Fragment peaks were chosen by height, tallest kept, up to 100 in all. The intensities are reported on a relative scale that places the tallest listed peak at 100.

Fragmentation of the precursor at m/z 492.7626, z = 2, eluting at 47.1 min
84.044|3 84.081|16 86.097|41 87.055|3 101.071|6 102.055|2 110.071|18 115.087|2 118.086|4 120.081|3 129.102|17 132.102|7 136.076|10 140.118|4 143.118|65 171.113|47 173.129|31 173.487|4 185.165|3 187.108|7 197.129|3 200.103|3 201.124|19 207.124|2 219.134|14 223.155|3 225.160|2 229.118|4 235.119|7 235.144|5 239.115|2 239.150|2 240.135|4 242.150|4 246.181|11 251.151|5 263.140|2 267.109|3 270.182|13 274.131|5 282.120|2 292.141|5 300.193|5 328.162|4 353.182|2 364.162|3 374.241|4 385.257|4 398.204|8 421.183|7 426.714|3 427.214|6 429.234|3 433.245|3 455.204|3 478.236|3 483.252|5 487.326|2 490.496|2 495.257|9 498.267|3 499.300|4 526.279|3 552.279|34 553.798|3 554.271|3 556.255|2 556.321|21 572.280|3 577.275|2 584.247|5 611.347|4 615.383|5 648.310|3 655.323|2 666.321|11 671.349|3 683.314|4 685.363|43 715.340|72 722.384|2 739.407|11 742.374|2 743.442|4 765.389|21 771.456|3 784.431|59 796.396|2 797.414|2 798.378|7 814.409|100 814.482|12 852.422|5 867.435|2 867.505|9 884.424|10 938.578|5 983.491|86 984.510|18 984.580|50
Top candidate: AVVYGPHEI
How sure: 99%
Calculated monoisotopic mass: 983.5076 Da | Explained intensity: 42% | Bonds covered: 6 of 8 | Measured neutral mass: 983.511 Da
Ions assigned: 84.044 (immonium E-H2O), 86.097 (immonium L/I), 102.055 (immonium E), 110.071 (immonium H), 132.102 (y1), 136.076 (immonium Y), 143.118 (a2), 171.113 (b2), 270.182 (b3), 292.141 (int GPH), 364.162 (int PHE), 398.204 (y3), 421.183 (int GPHE), 427.214 (b8++), 433.245 (b4), 455.204 (int YGPH), 495.257 (y4), 552.279 (y5), 715.340 (y6), 796.396 (y7-H2O), 814.409 (y7), 984.510 (parent)

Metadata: The sample is from Homo sapiens. Digestion: none; peptides measured without protease treatment. Spectra from Orbitrap Fusion.